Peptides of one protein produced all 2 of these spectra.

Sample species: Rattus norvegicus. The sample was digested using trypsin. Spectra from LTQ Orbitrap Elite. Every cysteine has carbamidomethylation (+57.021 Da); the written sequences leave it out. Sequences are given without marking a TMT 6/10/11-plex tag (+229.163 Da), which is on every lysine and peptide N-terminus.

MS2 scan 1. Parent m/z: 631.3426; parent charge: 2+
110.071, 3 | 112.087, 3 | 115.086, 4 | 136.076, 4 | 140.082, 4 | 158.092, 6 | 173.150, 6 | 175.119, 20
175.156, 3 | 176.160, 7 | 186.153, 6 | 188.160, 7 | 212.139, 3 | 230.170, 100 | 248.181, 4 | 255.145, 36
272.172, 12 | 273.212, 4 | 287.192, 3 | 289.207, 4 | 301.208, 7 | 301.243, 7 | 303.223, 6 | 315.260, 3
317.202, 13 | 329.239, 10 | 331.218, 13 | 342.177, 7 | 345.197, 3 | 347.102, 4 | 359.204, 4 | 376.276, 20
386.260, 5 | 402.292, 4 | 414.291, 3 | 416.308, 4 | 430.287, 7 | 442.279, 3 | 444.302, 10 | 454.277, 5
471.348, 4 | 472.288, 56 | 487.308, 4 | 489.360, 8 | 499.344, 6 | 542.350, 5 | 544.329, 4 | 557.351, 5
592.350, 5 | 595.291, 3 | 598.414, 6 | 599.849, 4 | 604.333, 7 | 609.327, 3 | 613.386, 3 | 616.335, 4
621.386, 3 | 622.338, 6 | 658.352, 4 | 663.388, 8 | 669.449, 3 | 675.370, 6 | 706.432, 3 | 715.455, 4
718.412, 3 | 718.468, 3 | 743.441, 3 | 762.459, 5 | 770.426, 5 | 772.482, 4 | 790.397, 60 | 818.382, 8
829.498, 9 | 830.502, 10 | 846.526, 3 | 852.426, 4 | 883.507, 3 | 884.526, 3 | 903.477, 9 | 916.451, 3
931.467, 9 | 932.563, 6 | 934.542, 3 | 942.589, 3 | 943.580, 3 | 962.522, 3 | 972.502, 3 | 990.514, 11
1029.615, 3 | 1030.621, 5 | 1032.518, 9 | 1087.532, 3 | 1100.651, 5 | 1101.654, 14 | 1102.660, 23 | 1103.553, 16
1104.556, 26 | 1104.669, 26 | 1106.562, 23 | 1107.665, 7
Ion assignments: 175.119 is y1 +R, 272.172 is y2 +P, 359.204 is y3 +S, 472.288 is y4 +L, 658.352 is y6 +AD, 818.382 is y7 +C, 931.467 is y8 +L, 331.218 is b1 +T, 444.302 is b2 +L, 604.333 is b3 +C, 675.370 is b4 +A, 790.397 is b5 +D, 903.477 is b6 +L, 990.514 is b7 +S, 158.092 is y1-NH3, 255.145 is y2-NH3, 342.177 is y3-NH3, 454.277 is y4-H2O, 972.502 is b7-H2O, 303.223 is a1, 416.308 is a2, 962.522 is a7, 622.338 is prec-H2O(2+), 347.102 is int CAD, 112.087 is imm(R-NH3), 230.170 is intact tag
First choice: TLCADLSPR [high, 99%]

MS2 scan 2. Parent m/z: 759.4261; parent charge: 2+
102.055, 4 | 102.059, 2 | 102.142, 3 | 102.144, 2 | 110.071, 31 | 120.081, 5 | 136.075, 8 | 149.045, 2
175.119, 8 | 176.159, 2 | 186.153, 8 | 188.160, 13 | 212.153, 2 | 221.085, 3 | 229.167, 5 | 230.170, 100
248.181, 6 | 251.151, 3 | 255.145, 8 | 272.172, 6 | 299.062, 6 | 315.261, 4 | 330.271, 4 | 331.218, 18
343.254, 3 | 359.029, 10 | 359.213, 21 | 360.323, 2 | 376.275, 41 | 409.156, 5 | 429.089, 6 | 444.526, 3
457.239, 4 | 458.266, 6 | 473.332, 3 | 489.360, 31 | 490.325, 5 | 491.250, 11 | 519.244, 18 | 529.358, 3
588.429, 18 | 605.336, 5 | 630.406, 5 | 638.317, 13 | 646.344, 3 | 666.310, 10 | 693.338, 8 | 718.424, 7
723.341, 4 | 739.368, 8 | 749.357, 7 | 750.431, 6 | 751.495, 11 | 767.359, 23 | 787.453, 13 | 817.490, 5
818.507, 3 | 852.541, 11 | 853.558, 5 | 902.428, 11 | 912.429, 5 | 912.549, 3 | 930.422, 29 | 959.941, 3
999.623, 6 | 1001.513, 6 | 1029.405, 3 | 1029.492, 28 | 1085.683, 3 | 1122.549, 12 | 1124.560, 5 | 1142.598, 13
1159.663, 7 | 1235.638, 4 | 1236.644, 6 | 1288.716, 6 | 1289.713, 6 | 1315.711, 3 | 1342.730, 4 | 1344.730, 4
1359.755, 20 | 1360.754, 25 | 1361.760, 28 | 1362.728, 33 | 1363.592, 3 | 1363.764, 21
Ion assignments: 376.275 is y1 +K, 489.360 is y2 +L, 588.429 is y3 +V, 751.495 is y4 +Y, 852.541 is y5 +T, 359.213 is b1 +E, 519.244 is b2 +C, 666.310 is b3 +F, 767.359 is b4 +T, 930.422 is b5 +Y, 1029.492 is b6 +V, 1124.560 is b7-H2O, 331.218 is a1, 491.250 is a2, 638.317 is a3, 739.368 is a4, 902.428 is a5, 409.156 is int CFT, 102.055 is imm(E), 120.081 is imm(F), 136.075 is imm(Y), 230.170 is intact tag
First choice: ECFTYVLK [high, 99%]

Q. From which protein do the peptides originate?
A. Xaa-Pro aminopeptidase 1 (Xpnpep1, O54975).

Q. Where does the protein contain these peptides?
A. TLCADLSPR (277-285), ECFTYVLK (442-449).

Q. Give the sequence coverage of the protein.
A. They cover 17 of 623 residues (3%).